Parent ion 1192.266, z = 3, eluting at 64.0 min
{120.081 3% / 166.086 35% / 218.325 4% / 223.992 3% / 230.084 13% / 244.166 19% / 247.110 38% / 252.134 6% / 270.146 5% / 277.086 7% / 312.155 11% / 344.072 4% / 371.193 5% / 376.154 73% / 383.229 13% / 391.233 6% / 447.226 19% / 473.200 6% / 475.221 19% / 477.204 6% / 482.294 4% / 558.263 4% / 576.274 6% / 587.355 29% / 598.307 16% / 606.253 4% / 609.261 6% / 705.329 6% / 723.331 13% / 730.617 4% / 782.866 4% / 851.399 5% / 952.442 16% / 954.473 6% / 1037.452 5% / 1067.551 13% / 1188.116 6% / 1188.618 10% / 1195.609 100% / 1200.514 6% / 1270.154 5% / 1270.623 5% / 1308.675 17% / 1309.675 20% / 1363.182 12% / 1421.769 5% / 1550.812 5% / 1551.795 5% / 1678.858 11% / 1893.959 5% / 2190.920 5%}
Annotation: y2 (244.166); y3 (391.233); y5 (587.355); y11 (1195.609); y11++ (598.307); y12 (1308.675); y13 (1421.769); y14 (1550.812); y16 (1678.858); y18 (1893.959); y23++ (1188.116); b2 (247.110); b3 (376.154); b4 (475.221); b5 (576.274); b6 (723.331); b7 (851.399); b9 (1037.452); b10 (1200.514); b3-CH4SO (312.155); b5-H2O (558.263); b6-H2O (705.329); a4 (447.226); int. PAT-H2O (252.134); int. PAT (270.146); int. M[Oxidation]E (277.086); int. GAEI (371.193); int. PATL (383.229); int. M[Oxidation]EVT (477.204); int. PATLV (482.294); int. PSGTEH (609.261); imm(F) (120.081); y23++ iso1 (1188.618); y12 iso1 (1309.675)
Candidate: VM[Oxidation]EVTFQGEYPATLVSQGAEIIPSGTEHPVFPK
Confidence in the match: confident, 99%
Elemental formula: C162H248N38O51S
Bond coverage: 17 of 32
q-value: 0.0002
Protein: FMR1-interacting protein NUFIP2 (Nufip2, Q5F2E7)
Organism: Mus musculus
Measured neutral mass: 3573.776 Da
Stretches of unproven order: V1-M2, G8-E9, P11-V15, S16-Q17, G18-A19, P23-H28, P29-V30, P32-K33

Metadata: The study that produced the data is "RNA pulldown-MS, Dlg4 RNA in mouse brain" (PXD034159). Sample from Mus musculus. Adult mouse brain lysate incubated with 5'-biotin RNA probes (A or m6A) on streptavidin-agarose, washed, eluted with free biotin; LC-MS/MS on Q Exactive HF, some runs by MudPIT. Experimental condition: material: brain lysate; extract: RNA pulldown eluate (biotin elution). Proteins were digested with trypsin. Analysis was carried out on Q Exactive HF.